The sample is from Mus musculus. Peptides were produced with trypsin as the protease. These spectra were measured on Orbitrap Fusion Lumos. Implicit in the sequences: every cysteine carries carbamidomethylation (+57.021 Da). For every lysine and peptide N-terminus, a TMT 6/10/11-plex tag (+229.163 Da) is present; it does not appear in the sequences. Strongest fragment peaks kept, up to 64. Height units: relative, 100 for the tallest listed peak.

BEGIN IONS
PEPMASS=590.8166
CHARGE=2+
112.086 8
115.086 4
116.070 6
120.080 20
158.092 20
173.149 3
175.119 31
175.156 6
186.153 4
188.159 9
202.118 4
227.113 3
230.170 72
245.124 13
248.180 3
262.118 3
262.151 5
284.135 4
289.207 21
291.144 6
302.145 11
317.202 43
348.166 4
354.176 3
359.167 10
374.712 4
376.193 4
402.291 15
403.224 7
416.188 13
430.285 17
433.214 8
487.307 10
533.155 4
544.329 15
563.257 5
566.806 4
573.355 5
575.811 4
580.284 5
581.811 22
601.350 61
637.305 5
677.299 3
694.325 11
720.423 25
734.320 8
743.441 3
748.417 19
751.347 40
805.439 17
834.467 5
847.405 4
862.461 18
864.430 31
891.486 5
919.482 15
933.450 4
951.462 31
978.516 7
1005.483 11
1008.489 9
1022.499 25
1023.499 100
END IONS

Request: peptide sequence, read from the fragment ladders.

The neutral mass calculated from the precursor m/z 590.8166 and charge 2+ is 1179.619 Da.

In the y series, reading runs from the C-terminus and begins at water plus a proton (19.018):
y1 175.119: +156.101 = R
y2 262.151: +87.032 = S
y ion 376.193: +114.042 = a gap consistent with N, or G + G
y ion 433.214: +57.021 = G
y ion 580.284: +147.070 = F
y ion 637.305: +57.021 = G
y ion 694.325: +57.020 = G
y ion 751.347: +57.022 = G
y ion 864.430: +113.083 = L/I
Subtracting the last y ion from MH+: 316.20 = S with the terminal +229.16

b fragments, read from the N-terminus, starting with one proton (1.007):
b1 317.202: +316.195 = S with the terminal +229.16
b2 430.285: +113.083 = L/I
b3 487.307: +57.022 = G
b4 544.329: +57.022 = G
b5 601.350: +57.021 = G
b6 748.417: +147.067 = F
b7 805.439: +57.022 = G
b8 862.461: +57.022 = G
b9 919.482: +57.021 = G
From the final b ion to the full peptide (MH+, water subtracted): 243.13 = a gap (could be R + S, in either order)

The peptide that matches is SLGGGFGGGSR, with a calculated mass of 1179.620 Da. The mass differences alone cannot distinguish L from I.

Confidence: almost certain, 99%
Peak labels: {"whole tag": 230.17, "b(5)+": 601.35, "b(1)+": 317.20, "y(9)+": 751.35, "y(1)+": 175.12, "y(10)+": 864.43, "a(6)+": 720.42, "p-H2O++": 581.81, "a(1)+": 289.21, "y(1)-NH3+": 158.09, "imm F": 120.08, "b(6)+": 748.42, "b(8)+": 862.46, "b(7)+": 805.44, "b(2)+": 430.29, "a(2)+": 402.29, "b(4)+": 544.33, "b(9)+": 919.48, "y(5)-NH3+": 416.19, "y(2)-NH3+": 245.12, "y(3)-NH3+": 302.15, "y(8)+": 694.33, "y(4)-NH3+": 359.17, "b(3)+": 487.31, "y(5)+": 433.21, "imm R-NH3": 112.09, "y(9)-NH3+": 734.32, "y(6)-NH3+": 563.26, "a(5)+": 573.36, "y(7)+": 637.31, "y(6)+": 580.28, "y(2)+": 262.15, "a(9)+": 891.49, "a(8)+": 834.47, "y(4)+": 376.19, "y(10)-NH3+": 847.41, "y(8)-NH3+": 677.30, "internal GGF": 262.12}